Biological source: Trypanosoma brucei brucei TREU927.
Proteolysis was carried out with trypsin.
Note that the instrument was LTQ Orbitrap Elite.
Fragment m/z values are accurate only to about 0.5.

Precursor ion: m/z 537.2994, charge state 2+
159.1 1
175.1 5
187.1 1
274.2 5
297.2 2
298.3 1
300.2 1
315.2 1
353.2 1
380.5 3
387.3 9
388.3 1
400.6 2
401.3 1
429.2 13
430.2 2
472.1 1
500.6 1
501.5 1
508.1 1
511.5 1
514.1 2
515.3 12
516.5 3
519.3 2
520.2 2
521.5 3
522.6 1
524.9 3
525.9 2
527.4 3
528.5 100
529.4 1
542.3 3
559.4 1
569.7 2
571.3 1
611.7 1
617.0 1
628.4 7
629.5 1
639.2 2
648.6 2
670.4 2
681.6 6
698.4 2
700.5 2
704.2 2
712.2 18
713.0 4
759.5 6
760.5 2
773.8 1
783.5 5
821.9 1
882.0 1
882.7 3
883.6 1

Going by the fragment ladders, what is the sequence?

The precursor at m/z 537.2994, charge 2+, has a neutral mass of 1072.584 Da.

The y ions, taken from the C-terminus, build up from water plus a proton (19.018):
y1 175.1: +156.1 = R
y2 274.2: +99.1 = V
y3 387.3: +113.1 = L/I
y4 515.3: +128.0 = K/Q
y5 628.4: +113.1 = L/I
y6 759.5: +131.1 = M
MH+ exceeds the last y ion by 314.1, corresponding to a gap that fits K/Q + W (order open)

These singly charged ions give only part of the sequence: <gap 314.1>ML(K/Q)LVR. Each L may be isoleucine.

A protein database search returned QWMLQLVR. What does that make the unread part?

QW weighs 314.138, for the gap of 314.1.
The peptide's calculated mass is 1072.585 Da.

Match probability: 99%
Labelled peaks:
  175.1 y1
  274.2 y2
  380.5 y6++
  387.3 y3
  388.3 y3 13C
  429.2 b3-NH3
  430.2 b3-NH3 13C
  515.3 y4
  516.5 y4 13C
  528.5 prec-H2O++
  542.3 b4-NH3
  628.4 y5
  629.5 y5 13C
  670.4 b5-NH3
  759.5 y6
  760.5 y6 13C
  783.5 b6-NH3